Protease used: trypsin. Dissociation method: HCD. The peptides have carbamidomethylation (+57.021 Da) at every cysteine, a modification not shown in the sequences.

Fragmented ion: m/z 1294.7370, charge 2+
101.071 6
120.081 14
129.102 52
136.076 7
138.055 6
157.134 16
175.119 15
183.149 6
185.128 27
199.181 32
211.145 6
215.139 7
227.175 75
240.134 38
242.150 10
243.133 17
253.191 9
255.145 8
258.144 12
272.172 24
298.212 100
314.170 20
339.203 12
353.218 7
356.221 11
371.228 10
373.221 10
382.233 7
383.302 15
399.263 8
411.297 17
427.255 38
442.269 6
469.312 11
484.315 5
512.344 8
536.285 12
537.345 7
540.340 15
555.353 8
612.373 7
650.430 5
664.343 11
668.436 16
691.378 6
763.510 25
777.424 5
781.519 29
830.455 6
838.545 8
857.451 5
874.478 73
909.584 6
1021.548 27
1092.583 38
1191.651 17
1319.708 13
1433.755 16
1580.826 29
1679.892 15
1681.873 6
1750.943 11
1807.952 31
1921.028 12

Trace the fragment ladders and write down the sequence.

Charge 2+ and m/z 1294.7370 put the neutral mass of the precursor at 2587.459 Da.

For the y series, read from the C-terminus and start from water plus a proton (19.018):
y1 175.119: +156.101 = R
y2 272.172: +97.053 = P
y3 373.221: +101.049 = T
y4 536.285: +163.064 = Y
y5 664.343: +128.058 = Q
y6 777.424: +113.081 = L/I
y7 874.478: +97.054 = P
y8 1021.548: +147.070 = F
y9 1092.583: +71.035 = A
y10 1191.651: +99.068 = V
y11 1319.708: +128.057 = Q
y12 1433.755: +114.047 = N
y13 1580.826: +147.071 = F
y14 1679.892: +99.066 = V
y15 1750.943: +71.051 = A
y16 1807.952: +57.009 = G
y17 1921.028: +113.076 = L/I
Mass difference, last y ion to MH+: 667.44 = a gap, not read here

Beginning at a proton (1.007), read the b ions from the N-terminus:
b2 227.175: +226.168 = a mass that would fit L/I + L/I
b3 298.212: +71.037 = A
b4 411.297: +113.085 = L/I
b5 540.340: +129.043 = E
b6 668.436: +128.096 = K
b7 781.519: +113.083 = L/I
b8 838.545: +57.026 = G
b9 909.584: +71.039 = A

So far the sequence reads <226.168>ALEKLGAVFNQVAFPLQYTPR, with masses in place of the unread parts. I and L are not distinguished.

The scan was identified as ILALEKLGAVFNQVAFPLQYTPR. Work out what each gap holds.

IL accounts for the 226.168 gap (calc. 226.168).
Total: 2587.453 Da calculated, 2587.459 Da from the precursor.

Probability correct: 99%
Annotation:
101.071	Q immonium
120.081	F immonium
136.076	Y immonium
157.134	internal LA-28
175.119	y1
183.149	internal PL-28
185.128	internal LA
199.181	a2
211.145	internal PL
215.139	internal LE-28
227.175	b2
240.134	internal EK-18
242.150	internal LQ
243.133	internal LE
255.145	y2-17
258.144	internal EK
272.172	y2
298.212	b3
314.170	internal ALE
339.203	internal PLQ
353.218	internal LEK-18
371.228	internal LEK
373.221	y3
383.302	a4
411.297	b4
427.255	internal LALE
442.269	internal ALEK
484.315	internal LEKL
512.344	a5
536.285	y4
540.340	b5
650.430	b6-18
664.343	y5
668.436	b6
763.510	b7-18
777.424	y6
781.519	b7
838.545	b8
857.451	y7-17
874.478	y7
909.584	b9
1021.548	y8
1092.583	y9
1191.651	y10
1319.708	y11
1433.755	y12
1580.826	y13
1679.892	y14
1750.943	y15
1807.952	y16
1921.028	y17